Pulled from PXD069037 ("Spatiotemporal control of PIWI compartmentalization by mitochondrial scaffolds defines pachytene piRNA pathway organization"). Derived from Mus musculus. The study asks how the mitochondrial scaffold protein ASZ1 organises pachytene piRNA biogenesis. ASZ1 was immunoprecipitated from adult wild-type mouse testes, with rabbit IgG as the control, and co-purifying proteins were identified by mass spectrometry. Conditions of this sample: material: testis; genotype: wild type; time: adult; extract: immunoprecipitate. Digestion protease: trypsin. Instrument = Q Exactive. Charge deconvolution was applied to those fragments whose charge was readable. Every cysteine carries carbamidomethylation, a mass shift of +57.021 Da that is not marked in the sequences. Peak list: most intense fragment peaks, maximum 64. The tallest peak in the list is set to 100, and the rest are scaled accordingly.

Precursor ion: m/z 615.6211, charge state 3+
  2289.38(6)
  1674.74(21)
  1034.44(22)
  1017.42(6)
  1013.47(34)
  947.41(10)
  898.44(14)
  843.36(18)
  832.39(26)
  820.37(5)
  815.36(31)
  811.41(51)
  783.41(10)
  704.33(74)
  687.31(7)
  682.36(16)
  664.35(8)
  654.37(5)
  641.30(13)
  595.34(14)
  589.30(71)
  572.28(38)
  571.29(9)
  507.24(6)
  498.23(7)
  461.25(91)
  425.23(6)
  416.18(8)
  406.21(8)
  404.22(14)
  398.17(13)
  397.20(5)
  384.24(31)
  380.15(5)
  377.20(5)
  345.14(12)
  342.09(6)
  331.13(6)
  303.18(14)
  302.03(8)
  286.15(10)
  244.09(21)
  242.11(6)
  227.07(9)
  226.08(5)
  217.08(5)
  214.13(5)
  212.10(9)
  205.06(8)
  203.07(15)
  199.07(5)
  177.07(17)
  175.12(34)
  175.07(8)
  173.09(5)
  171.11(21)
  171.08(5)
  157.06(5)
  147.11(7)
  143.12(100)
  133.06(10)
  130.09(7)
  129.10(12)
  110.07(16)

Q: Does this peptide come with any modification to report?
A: Negative.

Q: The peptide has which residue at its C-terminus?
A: Arginine, written R.

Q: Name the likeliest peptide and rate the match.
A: GLGRPNSESDQDQGTQR (very high)

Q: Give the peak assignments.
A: [(175.12, "y1"), (303.18, "y2"), (404.22, "y3"), (461.25, "y4"), (589.30, "y5"), (704.33, "y6"), (832.39, "y7"), (947.41, "y8"), (1034.44, "y9"), (1674.74, "y15"), (171.11, "b2"), (384.24, "b4"), (682.36, "b7"), (811.41, "b8"), (406.21, "b8^2"), (898.44, "b9"), (1013.47, "b10"), (507.24, "b10^2"), (286.15, "y2-NH3"), (572.28, "y5-NH3"), (687.31, "y6-NH3"), (815.36, "y7-NH3"), (1017.42, "y9-NH3"), (664.35, "b7-H2O"), (397.20, "b8-H2O^2"), (498.23, "b10-H2O^2"), (143.12, "a2"), (654.37, "a7"), (783.41, "a8"), (175.07, "internal SD-CO"), (199.07, "internal SE-H2O"), (203.07, "internal SD"), (212.10, "internal PN"), (214.13, "internal GR"), (217.08, "internal SE"), (244.09, "internal DQ"), (425.23, "internal GRPN")]

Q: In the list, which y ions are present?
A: y1, y2, y3, y4, y5, y6, y7, y8, y9 and y15.

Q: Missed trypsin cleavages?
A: None were missed.